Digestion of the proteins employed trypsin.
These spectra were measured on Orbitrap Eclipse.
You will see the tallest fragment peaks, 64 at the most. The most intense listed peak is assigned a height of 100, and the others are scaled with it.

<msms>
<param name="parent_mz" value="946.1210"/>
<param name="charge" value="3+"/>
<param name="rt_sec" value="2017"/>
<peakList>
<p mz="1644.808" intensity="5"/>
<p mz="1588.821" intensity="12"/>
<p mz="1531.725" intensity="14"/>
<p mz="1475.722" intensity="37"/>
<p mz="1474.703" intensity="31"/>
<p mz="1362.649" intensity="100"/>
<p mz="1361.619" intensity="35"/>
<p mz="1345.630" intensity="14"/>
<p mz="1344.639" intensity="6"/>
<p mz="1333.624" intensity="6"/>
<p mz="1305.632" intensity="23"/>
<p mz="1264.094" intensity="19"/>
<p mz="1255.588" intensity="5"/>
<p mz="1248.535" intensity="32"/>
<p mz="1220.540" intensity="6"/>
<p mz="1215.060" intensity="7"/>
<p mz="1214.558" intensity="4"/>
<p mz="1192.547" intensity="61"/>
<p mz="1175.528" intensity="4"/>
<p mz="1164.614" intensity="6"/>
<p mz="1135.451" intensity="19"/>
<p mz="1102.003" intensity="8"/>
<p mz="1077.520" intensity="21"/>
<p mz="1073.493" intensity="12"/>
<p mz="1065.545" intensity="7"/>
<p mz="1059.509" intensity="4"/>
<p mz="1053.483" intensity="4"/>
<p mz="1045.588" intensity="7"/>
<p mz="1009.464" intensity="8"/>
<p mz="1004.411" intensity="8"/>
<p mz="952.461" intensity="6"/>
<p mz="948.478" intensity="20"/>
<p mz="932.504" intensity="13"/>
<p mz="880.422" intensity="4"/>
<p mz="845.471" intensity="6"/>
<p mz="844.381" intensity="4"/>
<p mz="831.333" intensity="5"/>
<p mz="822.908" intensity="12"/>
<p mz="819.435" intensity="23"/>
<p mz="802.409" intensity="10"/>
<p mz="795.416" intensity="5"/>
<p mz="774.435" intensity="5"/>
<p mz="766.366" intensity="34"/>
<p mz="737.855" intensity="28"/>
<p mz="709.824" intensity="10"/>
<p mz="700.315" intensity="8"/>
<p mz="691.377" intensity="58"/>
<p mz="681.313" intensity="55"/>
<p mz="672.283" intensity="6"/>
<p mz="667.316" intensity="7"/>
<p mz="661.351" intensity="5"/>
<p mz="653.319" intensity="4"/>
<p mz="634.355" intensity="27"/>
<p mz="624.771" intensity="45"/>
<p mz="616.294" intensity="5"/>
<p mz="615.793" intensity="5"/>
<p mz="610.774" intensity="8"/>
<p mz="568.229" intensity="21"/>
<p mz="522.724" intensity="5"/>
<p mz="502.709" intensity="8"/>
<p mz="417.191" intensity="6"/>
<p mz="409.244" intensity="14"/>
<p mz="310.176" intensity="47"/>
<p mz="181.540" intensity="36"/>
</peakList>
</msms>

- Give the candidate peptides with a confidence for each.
  1) EMRPLGC(+57.02)C(+57.02)MILIGIDEEQGPQVYK 99%

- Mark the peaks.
  310.18 -> y(2) | 409.24 -> y(3) | 417.19 -> b(3) | 502.71 -> b(8) 2+ | 568.23 -> b(9) 2+ | 624.77 -> b(10) 2+ | 634.36 -> y(5) | 653.32 -> y(11) 2+ | 681.31 -> b(11) 2+ | 691.38 -> y(6) | 737.86 -> b(12) 2+ | 766.37 -> b(13) 2+ | 802.41 -> y(7)-NH3 | 819.44 -> y(7) | 822.91 -> b(14) 2+ | 844.38 -> b(7) | 880.42 -> b(15) 2+ | 948.48 -> y(8) | 1004.41 -> b(8) | 1009.46 -> b(17) 2+ | 1059.51 -> y(9)-H2O | 1073.49 -> b(18) 2+ | 1077.52 -> y(9) | 1102.00 -> b(19) 2+ | 1135.45 -> b(9) | 1175.53 -> y(10)-NH3 | 1192.55 -> y(10) | 1214.56 -> b(21) 2+ | 1215.06 -> b(21) 2+ 13C | 1220.54 -> a(10) | 1248.54 -> b(10) | 1255.59 -> b(22)-NH3 2+ | 1264.09 -> b(22) 2+ | 1305.63 -> y(11) | 1333.62 -> a(11) | 1344.64 -> y(12)-H2O | 1345.63 -> b(23) 2+ | 1361.62 -> b(11) | 1362.65 -> y(12) | 1474.70 -> b(12) | 1531.73 -> b(13) | 1588.82 -> y(14) | 1644.81 -> b(14)

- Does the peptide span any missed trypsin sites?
  The peptide contains none.

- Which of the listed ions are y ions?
  y2, y3, y5, y6, y7, y8, y9, y10, y11, y12 and y14.